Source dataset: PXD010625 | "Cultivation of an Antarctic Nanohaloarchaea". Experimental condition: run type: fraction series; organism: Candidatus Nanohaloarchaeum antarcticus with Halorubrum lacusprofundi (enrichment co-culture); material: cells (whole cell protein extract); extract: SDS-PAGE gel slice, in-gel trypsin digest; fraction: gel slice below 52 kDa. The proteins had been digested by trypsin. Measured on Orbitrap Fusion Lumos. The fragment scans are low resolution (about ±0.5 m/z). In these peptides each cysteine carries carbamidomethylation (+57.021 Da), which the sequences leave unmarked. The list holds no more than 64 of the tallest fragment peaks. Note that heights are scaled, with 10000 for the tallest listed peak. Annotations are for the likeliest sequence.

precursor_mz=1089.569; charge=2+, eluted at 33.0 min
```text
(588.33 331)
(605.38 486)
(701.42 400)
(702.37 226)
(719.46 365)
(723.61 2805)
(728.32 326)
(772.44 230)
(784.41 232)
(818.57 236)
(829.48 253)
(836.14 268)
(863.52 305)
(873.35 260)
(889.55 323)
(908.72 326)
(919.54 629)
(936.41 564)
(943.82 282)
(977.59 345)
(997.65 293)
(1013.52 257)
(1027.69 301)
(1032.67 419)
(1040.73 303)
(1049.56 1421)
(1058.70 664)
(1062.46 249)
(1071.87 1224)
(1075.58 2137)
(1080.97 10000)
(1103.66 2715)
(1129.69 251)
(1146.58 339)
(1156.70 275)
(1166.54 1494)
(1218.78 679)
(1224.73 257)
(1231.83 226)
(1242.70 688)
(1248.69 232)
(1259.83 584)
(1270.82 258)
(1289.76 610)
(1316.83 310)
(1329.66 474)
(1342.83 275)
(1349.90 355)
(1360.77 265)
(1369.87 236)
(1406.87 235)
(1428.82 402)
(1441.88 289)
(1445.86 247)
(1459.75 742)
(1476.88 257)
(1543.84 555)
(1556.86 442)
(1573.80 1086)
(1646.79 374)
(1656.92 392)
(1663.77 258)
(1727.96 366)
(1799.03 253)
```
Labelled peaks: 605.38 y_5, 719.46 y_6, 818.57 y_7, 919.54 y_8, 1032.67 y_9, 1103.66 y_10, 1218.78 y_11, 1289.76 y_12, 1445.86 y_13, 723.61 y_13^2+, 889.55 b_8, 1075.58 b_10, 1146.58 b_11, 1259.83 b_12, 1360.77 b_13, 1459.75 b_14, 1573.80 b_15, 588.33 y_5-NH3, 701.42 y_6-H2O, 1428.82 y_13-NH3, 1543.84 y_14-NH3, 1656.92 y_15-NH3, 1727.96 y_16-NH3, 1799.03 y_17-NH3, 1242.70 b_12-NH3, 1441.88 b_14-H2O, 1556.86 b_15-NH3, 1080.97 prec-H2O^2+
Shortlist:
1) QYAAALDRADAITVNPYLGR, 99%
Mods: none; Formula: C96H152N28O30; Theoretical neutral mass: 2177.1229 Da; Share of listed intensity explained: 67%